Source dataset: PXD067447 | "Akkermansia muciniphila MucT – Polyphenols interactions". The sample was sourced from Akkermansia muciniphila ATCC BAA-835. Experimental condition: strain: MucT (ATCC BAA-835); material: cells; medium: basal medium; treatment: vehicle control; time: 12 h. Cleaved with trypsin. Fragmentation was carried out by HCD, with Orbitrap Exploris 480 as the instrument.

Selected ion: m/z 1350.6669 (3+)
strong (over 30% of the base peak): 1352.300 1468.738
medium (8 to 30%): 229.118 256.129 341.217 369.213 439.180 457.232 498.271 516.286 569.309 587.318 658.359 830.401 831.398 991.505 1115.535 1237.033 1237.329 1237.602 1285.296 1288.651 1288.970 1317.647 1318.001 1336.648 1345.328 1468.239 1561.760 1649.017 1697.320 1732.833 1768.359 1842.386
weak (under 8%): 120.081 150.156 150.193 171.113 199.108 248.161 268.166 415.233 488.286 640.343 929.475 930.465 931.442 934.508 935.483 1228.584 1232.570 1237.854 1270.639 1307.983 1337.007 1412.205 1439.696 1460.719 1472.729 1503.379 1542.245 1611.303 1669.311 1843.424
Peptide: TPGLFAAGDVADPHYRQAISSAGMGC[Propionamide]SAAIEAERYLLGL
Confidence in the match: 0.25
Precursor neutral mass: 4048.979 Da
Fragment matches: y27(2+) at 1468.24, b2 +TP at 199.11, b3 +G at 256.13, b4 +L at 369.21, b5 +F at 516.29, b6 +A at 587.32, b7 +A at 658.36, b9 +GD at 830.40, b10 +V at 929.48, b12 +AD at 1115.54, b5-18 at 498.27, b6-18 at 569.31, b7-18 at 640.34, a2 at 171.11, a4 at 341.22, a5 at 488.29, PGL internal at 268.17, PGLF internal at 415.23, HYR internal at 457.23, immonium F at 120.08